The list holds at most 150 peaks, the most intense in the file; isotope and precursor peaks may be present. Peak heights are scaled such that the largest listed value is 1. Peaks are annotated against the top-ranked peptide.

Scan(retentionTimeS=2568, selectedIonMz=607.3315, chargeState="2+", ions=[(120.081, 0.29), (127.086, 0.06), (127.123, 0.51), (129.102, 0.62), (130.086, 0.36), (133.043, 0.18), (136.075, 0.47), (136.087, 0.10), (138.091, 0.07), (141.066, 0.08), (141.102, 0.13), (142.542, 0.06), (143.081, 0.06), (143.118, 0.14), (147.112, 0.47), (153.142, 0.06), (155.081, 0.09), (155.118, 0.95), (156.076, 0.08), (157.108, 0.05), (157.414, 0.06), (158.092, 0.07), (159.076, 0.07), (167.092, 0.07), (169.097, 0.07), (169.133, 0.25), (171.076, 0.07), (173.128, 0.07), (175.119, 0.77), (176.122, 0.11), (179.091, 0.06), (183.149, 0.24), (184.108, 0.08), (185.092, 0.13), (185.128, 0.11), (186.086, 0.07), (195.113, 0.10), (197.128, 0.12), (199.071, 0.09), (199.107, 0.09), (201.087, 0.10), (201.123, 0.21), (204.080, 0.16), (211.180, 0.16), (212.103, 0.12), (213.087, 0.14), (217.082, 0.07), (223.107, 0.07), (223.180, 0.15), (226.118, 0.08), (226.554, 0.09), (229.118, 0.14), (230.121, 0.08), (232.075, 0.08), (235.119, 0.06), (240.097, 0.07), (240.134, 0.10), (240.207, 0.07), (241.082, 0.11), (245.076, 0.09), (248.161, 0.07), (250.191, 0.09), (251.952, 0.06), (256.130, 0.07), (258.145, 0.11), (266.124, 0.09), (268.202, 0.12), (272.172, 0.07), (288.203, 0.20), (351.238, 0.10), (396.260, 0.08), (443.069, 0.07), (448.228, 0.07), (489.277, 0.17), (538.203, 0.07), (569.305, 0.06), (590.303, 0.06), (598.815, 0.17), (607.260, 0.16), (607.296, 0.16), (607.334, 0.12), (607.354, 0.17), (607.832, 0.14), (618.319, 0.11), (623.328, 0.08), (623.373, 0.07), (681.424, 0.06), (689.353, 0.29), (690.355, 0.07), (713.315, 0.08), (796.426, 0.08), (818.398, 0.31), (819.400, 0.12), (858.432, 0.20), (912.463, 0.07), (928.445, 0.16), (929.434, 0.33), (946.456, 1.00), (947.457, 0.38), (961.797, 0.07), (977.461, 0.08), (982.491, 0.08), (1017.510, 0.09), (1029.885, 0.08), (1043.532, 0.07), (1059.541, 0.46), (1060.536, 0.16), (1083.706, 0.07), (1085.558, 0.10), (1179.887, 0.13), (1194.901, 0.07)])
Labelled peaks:
  946.46 y8
  155.12 b1
  175.12 y1
  127.12 a1
  1059.54 y9
  947.46 y8 M+1
  929.43 y8-NH3
  818.40 y7
  689.35 y6
  288.20 y2
  598.82 precursor-NH3^2
  489.28 y4
  928.45 y8-H2O
  1060.54 y9 M+1
  607.83 precursor^2 M+1
  819.40 y7 M+1
  607.33 precursor^2
  268.20 b2
  618.32 y5
  176.12 y1 M+1
  250.19 b2-H2O
  396.26 b3
  690.36 y6 M+1
  158.09 y1-NH3
  240.21 a2
  157.11 y1-H2O
Proposed sequence: [+26.0157]-KLQEAESNLR
Confidence in the match: good
Share of listed intensity explained: 41% | From protein: Rho GTPase-activating protein 45 (ARHGAP45, Q92619) | Protein's organism: Homo sapiens | Observed mass: 1212.648 Da | Order not shown by the fragments: S7-N8

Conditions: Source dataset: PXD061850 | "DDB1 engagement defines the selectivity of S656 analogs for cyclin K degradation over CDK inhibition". Sample organism: Homo sapiens. The study characterises S656, a molecular glue degrader that drives CRL4-dependent degradation of cyclin K, found in a phenotypic screen of primary acute myeloid leukemia specimens. Whole-proteome mass spectrometry compared OCI-AML5 cells treated for 5 hours with 8 µM S656 or DMSO vehicle in biological triplicate. Recorded for this sample: strain: OCI-AML5; material: cells. The digesting enzyme was trypsin. These are HCD spectra acquired on Q Exactive HF.